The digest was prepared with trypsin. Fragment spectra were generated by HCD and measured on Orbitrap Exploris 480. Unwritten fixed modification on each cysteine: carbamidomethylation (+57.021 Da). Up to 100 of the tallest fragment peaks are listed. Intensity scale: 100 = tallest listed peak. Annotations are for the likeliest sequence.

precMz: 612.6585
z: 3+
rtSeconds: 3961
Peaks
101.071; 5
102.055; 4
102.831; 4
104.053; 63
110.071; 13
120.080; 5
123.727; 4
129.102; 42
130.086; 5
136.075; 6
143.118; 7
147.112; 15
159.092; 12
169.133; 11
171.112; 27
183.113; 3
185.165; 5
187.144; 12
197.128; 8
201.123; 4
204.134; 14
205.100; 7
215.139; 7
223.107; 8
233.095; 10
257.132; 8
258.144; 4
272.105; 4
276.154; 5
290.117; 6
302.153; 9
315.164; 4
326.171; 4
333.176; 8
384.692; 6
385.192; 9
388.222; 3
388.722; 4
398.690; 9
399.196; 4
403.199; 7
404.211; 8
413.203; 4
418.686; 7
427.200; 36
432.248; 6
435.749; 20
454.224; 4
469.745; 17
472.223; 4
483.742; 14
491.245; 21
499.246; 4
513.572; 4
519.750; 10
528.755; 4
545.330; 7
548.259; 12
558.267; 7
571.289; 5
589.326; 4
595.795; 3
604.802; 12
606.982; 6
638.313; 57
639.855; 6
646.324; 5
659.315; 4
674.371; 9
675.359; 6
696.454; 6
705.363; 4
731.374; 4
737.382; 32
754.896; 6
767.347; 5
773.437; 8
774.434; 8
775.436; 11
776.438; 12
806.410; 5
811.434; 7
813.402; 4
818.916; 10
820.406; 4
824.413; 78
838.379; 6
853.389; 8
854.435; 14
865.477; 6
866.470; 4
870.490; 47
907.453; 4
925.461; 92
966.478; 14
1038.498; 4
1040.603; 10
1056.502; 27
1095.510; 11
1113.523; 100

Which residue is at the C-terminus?
Lysine (K).

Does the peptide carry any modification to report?
Negative.

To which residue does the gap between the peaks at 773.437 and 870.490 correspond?
Subtraction gives 97.053, which matches the residue mass of proline (P) (97.053).

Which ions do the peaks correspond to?
imm. E 102.055
imm. H 110.071
b3-H2O 2+ 120.080
y1-H2O 129.102
y1-NH3 130.086
y1 147.112
imm. W 159.092
b2-NH3 183.113
y2-H2O 258.144
y2 276.154
int PVE 326.171
b7 2+ 398.690
b8-NH3 2+ 418.686
b8 2+ 427.200
y4 432.248
y8 2+ 435.749
b9 2+ 483.742
y5 545.330
b5 558.267
y11 2+ 589.326
precursor-NH3 3+ 606.982
y12 2+ 639.855
b12 2+ 646.324
b6 659.315
y6 674.371
b14 2+ 731.374
y7 773.437
y15 2+ 818.916
b8 853.389
y16 2+ 854.435
y8 870.490
b9 966.478
y10 1040.603

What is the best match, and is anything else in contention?
KAGWDTHGLPVELGVEK
Confidence: secure, 99%

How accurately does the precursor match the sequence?
The calculated value is m/z 612.6599, and the resulting error is -2.2 ppm.

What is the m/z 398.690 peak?
The signal at m/z 398.690 corresponds to b7 2+, namely the first 7 residues (KAGWDTH), charge 2+.

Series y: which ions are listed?
y1, y2, y4, y5, y6, y7, y8, y10, y11, y12, y15 and y16.

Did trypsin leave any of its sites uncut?
Yes: after K1 (1 in all).